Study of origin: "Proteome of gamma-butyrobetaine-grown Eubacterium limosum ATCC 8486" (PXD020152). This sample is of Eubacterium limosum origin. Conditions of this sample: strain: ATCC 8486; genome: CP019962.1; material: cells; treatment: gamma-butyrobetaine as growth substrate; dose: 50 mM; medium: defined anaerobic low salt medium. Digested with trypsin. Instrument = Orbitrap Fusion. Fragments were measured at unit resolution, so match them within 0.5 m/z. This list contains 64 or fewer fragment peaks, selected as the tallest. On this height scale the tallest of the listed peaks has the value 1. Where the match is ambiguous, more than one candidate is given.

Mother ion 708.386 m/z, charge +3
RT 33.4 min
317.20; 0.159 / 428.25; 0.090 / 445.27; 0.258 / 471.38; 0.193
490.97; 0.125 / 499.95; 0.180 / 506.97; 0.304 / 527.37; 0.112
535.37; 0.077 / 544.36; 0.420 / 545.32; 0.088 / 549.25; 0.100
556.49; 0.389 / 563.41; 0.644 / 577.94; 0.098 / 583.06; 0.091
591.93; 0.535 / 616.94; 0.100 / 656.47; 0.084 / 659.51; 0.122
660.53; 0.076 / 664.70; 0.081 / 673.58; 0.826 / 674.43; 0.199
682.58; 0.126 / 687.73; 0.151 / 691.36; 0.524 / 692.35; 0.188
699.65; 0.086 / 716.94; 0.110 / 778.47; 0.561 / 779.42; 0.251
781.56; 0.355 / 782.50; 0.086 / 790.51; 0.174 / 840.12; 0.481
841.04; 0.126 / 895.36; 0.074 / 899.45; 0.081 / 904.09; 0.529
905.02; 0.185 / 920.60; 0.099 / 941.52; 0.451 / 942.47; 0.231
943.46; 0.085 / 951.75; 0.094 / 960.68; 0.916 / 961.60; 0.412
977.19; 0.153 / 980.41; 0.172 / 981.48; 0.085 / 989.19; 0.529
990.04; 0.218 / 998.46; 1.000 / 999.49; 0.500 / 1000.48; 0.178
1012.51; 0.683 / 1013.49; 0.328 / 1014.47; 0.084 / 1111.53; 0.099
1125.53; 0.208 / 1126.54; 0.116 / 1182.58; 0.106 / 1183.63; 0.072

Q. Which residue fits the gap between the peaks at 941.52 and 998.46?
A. A residue mass of 57.02, that of glycine (G), matches the observed gap of 56.94.

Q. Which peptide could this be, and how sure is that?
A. VALNEKDEIIGYSFVQLGK - confident

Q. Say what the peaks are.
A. 317.20 (y3+), 428.25 (y4-NH3+), 445.27 (y4+), 471.38 (y8++), 499.95 (y9++), 506.97 (b9++), 544.36 (y5+), 545.32 (y5+ iso1), 556.49 (y10++), 563.41 (b10++), 591.93 (b11++), 673.58 (b12++), 691.36 (y6+), 692.35 (y6+ iso1), 716.94 (b13++), 778.47 (y7+), 779.42 (y7+ iso1), 781.56 (b14-H2O++), 840.12 (b15++), 899.45 (b8+), 904.09 (b16++), 920.60 (y16++), 941.52 (y8+), 942.47 (y8+ iso1), 960.68 (b17++), 977.19 (y17++), 989.19 (b18++), 998.46 (y9+), 999.49 (y9+ iso1), 1012.51 (b9+ or y18++), 1111.53 (y10+), 1125.53 (b10+), 1126.54 (b10+ iso1), 1182.58 (b11+), 1183.63 (b11+ iso1)